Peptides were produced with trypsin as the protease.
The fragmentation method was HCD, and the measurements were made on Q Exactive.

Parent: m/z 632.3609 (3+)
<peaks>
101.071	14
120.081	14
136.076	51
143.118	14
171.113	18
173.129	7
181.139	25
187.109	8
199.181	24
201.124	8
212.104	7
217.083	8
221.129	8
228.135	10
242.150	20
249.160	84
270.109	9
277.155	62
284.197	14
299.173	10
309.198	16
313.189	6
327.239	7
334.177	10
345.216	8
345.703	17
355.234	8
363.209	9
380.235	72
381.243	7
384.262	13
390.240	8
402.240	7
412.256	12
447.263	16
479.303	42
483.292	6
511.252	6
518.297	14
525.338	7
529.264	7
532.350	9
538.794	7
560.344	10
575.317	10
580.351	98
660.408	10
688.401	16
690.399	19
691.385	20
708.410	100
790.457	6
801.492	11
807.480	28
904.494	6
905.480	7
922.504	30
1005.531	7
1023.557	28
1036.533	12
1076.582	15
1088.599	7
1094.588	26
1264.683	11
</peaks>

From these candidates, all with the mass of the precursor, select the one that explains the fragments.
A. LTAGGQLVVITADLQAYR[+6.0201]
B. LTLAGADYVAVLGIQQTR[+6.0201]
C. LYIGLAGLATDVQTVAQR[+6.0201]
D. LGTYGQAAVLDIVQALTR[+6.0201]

C
A count of matched b and y ions gives 1 for A, 3 for B, 18 for C and 2 for D.

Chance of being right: 0.99
Explained peaks: y6 = 708.410, y5 = 580.351, a2 = 249.160, y3 = 380.235, b2 = 277.155, imm(Y) = 136.076, y4 = 479.303, y8 = 922.504, y9 = 1023.557, y7 = 807.480, y10 = 1094.588, y1 = 181.139, internal-GLA = 242.150, y6-NH3 = 691.385, y6-H2O = 690.399, internal-IG = 171.113, y6-H2O++ = 345.703, y2 = 309.198, b7 = 688.401, b4 = 447.263, y10-H2O = 1076.582, internal-IG-CO = 143.118, internal-IGL = 284.197, imm(Q) = 101.071, b8 = 801.492, y12 = 1264.683, internal-VQ = 228.135, internal-VAQ = 299.173, a7 = 660.408, b5 = 560.344, internal-YIG = 334.177, y3-NH3 = 363.209, a5 = 532.350, internal-IGLA = 355.234, internal-TV = 201.124, internal-TD = 217.083, b3 = 390.240, y8-NH3 = 905.480, internal-TV-CO = 173.129, y9-H2O = 1005.531, b11 = 1088.599, y10-H2O++ = 538.794, internal-AGLA = 313.189, y8-H2O = 904.494, y7-NH3 = 790.457